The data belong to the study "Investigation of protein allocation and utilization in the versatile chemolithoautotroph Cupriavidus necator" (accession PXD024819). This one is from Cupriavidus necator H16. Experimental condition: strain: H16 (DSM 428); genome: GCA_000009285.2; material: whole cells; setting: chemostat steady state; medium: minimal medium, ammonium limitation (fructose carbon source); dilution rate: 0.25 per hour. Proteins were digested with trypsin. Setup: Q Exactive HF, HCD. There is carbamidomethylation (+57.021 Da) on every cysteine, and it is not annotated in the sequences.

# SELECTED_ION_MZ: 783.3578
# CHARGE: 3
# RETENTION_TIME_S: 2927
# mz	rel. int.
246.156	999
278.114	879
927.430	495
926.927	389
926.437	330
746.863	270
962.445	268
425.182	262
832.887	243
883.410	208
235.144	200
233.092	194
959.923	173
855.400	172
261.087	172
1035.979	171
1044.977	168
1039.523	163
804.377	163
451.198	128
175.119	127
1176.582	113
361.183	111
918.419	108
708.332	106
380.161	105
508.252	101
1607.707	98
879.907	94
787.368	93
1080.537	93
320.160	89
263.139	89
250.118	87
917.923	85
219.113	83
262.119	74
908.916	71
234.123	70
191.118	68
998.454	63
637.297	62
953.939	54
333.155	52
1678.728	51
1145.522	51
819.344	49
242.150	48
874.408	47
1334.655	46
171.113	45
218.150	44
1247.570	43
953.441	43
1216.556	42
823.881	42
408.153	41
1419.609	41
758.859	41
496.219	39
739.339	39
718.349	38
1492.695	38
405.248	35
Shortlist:
- YNFASTGN[Deamidated]GTGTHLAFAEFN[Deamidated]AR	99%
Chemical formula: C104H146N28O35
Intensity explained: 75%
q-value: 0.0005
Protein match: Probable extra-cytoplasmic solute receptor (H16_A0563, Q0KE59)
Residues: 169-190
Taxon: Cupriavidus necator
Precursor neutral mass: 2347.052 Da
Peak annotations:
246.156 y2+
278.114 b2+
927.430 y18++ iso1
926.927 y18++
926.437 y8+
746.863 y14++
962.445 y19++
425.182 b3+
832.887 y16++
883.410 y17++
855.400 y7+
261.087 b2-NH3+
1035.979 y20++
1039.523 y9+
804.377 y15++
175.119 y1+
1176.582 y10+
361.183 y3+
918.419 y18-NH3++
708.332 y6+
508.252 y4+
250.118 a2+
917.923 y18-H2O++
219.113 int. FA
262.119 int. NF
234.123 int. NF-CO
191.118 int. FA-CO
637.297 y5+
953.939 y19-NH3++
333.155 int. NFA
874.408 y17-H2O++
1334.655 y12+
953.441 y19-H2O++
823.881 y16-H2O++
408.153 b3-NH3+
496.219 b4+
718.349 y13++